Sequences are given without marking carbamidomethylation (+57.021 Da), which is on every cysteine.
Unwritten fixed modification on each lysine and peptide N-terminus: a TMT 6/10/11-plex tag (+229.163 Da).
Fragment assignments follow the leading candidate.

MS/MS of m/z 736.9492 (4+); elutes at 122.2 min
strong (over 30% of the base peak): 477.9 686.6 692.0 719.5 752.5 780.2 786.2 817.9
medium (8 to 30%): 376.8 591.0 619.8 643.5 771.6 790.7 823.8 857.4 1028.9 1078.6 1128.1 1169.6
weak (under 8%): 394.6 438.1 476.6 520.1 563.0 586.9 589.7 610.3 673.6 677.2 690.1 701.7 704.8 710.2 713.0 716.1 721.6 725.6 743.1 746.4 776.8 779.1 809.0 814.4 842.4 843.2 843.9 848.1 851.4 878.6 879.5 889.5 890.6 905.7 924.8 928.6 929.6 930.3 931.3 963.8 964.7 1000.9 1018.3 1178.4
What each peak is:
- y5, 790.7
- y6, 889.5
- b11^2, 928.6
- b12^3, 643.5
- b13^2, 1028.9
- b14^2, 1078.6
- b14^3, 719.5
- b15^2, 1128.1
- b15^3, 752.5
- b16^2, 1178.4
- b16^3, 786.2
- b17^3, 823.8
- b11^3 or y13-18^3, 619.8
- b4-17 or b18^3, 857.4
- b16-18^2 or b16-17^2, 1169.6
- y6 iso1, 890.6
Matches:
1. KAESPVKEEAVAEVVTITK: 98%
PTMs: only the fixed ones; Monoisotopic mass: 2943.7668 Da; Mass error: +0.3 ppm; Explained intensity: 46%; Bonds covered: 7 of 18

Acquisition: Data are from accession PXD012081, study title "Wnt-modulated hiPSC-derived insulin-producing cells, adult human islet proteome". The sample material stems from Homo sapiens. Conditions of this sample: run type: fraction series; material: hiPSC-derived pancreatic endocrine cells and adult pancreatic islets (mixed in TMT pool); extract: basic pH reversed-phase peptide fraction. Digestion enzyme: trypsin. Tandem mass spectra were obtained on Orbitrap Fusion by means of CID fragmentation. The fragment scans are low resolution (about ±0.5 m/z).